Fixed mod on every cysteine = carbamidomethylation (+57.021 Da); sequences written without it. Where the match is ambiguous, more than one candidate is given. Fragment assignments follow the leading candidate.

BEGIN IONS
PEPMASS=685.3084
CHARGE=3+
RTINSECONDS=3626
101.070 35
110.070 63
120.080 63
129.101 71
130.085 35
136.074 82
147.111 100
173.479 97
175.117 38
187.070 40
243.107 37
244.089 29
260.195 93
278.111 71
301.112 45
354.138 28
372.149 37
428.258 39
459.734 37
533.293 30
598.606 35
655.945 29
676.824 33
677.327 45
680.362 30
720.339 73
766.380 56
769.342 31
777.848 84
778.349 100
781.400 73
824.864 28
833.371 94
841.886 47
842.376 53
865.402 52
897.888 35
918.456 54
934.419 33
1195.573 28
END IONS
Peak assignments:
147.111: y1
260.195: y2
533.293: y5
680.362: y6
781.400: y7
918.456: y8
459.734: y8^2+
676.824: y12^2+
720.339: y13^2+
777.848: y14^2+
841.886: y15^2+
934.419: y17^2+
187.070: b2
244.089: b3
372.149: b4
129.101: y1-H2O
130.085: y1-NH3
769.342: y14-NH3^2+
833.371: y15-NH3^2+
354.138: b4-H2O
301.112: internal N[Deamidated]GQ
101.070: imm Q
110.070: imm H
120.080: imm F
677.327: y12^2+ isotope
778.349: y14^2+ isotope
Interpretation: AN[Deamidated]GQQDSSAFEHTFSGEIK (prob. 95%)
Molecular formula: C87H128N24O34
Precursor mass error: +0.4 ppm
From protein: Uridylate-specific endoribonuclease (ROHU_011728, A0A498L5V8)
Location: 217-235
Protein's organism: Labeo rohita
Neutral mass: 2052.903 Da

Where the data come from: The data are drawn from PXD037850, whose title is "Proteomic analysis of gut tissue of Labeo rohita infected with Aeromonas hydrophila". This one is from Labeo rohita. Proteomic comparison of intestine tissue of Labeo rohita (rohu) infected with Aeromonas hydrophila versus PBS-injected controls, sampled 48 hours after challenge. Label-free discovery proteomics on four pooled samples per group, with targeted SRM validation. Sample details: material: intestine tissue; treatment: vehicle (PBS injection); time: 48 hours post infection. Cleaved with trypsin. For these measurements the instrument was Orbitrap Fusion and fragmentation was done by HCD.